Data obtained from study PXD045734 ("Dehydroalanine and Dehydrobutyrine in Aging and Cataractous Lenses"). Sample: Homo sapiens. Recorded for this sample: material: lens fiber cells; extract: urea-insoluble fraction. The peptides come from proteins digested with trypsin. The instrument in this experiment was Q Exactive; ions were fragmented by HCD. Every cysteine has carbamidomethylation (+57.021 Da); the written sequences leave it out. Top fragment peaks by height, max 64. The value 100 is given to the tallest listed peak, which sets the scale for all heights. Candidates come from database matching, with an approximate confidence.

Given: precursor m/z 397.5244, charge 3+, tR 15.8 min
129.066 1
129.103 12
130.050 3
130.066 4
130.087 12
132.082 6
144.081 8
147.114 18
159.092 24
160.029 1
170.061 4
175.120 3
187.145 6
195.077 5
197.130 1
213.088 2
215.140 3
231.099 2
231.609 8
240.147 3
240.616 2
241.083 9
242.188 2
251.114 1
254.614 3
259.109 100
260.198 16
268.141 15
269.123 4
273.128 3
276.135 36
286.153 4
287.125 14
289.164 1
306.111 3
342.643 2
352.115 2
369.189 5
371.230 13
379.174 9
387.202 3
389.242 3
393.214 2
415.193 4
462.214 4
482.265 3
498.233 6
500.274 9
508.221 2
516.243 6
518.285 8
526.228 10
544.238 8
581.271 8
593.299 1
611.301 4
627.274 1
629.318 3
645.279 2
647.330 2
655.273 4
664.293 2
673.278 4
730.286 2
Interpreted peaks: y1 147.114, y2 260.198, y3 389.242, y4 518.285, y5 647.330, b2 286.153, b3 415.193, b4 544.238, b5 673.278, y1-H2O 129.103, y1-NH3 130.087, y2-H2O 242.188, y3-H2O 371.230, y4-H2O 500.274, y5-H2O 629.318, b2-H2O 268.141, b2-NH3 269.123, b4-H2O 526.228, b5-H2O 655.273, a3 387.202, a4 516.243
Best hit: EREEEEQ(deam)LK (prob. 99%)
Mods: deamidation on Q7 | Chemical formula: C48H79N13O22 | Calculated monoisotopic mass: 1189.5463 Da | Precursor error: +4.3 ppm | Intensity explained: 34% | Backbone bonds with an ion: 7 of 8 | Protein: Gap junction alpha-3 protein (GJA3, Q9Y6H8) | Order taken from the database: E1-R2